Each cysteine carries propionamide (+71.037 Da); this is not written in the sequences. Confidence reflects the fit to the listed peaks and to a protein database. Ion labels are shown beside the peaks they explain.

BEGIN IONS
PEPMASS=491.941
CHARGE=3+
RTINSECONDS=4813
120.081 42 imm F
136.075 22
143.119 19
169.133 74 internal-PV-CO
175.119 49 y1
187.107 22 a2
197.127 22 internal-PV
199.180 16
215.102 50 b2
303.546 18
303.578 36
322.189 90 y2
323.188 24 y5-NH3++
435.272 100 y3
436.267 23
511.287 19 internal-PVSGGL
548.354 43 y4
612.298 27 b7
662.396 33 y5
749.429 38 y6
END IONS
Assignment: VDPVSGGLSNLLFR
Confidence: 99%
Modified residues: none
Monoisotopic mass: 1472.7987 Da
Intensity explained: 83%
Bond coverage: 8 of 13
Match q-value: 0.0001
Source protein: Ethanolamine kinase (CHKB, G3X782)
Protein positions: 71-84
Protein's organism: Bos taurus
Neutral mass: 1472.801 Da

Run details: The sample material stems from Bos taurus. The sample: strain: German Holstein; material: kidney cortex and medulla; medium: total mixed ration, 15% crude protein. Enzyme used for proteolysis: trypsin. Instrument = Q Exactive HF.